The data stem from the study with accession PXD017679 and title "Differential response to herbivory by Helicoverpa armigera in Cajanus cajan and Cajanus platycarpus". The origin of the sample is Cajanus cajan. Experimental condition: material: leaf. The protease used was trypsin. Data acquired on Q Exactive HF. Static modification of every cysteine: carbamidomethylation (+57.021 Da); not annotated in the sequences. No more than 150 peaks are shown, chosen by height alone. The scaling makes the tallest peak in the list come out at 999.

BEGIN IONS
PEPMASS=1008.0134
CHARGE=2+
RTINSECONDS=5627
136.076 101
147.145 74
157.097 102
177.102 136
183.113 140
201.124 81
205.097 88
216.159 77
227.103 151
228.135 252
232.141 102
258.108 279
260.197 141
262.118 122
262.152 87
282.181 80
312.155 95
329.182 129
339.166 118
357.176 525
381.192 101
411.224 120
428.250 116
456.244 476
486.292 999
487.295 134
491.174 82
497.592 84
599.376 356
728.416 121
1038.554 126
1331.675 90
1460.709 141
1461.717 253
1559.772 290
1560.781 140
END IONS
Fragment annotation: y2 (260.197) | y4 (486.292) | y5 (599.376) | y6 (728.416) | y11 (1331.675) | y12 (1460.709) | y13 (1559.772) | b2 (157.097) | b3 (228.135) | b4 (357.176) | b5 (456.244) | b4-H2O (339.166) | a4 (329.182) | a5 (428.250) | PE internal (227.103) | GAE internal (258.108) | CACV internal (491.174) | y4 13C (487.295) | y13 13C (1560.781)
Top candidate: VGAEVVECACVIELPELK (very high)
Matched intensity: 71%; Precursor neutral mass: 2014.012 Da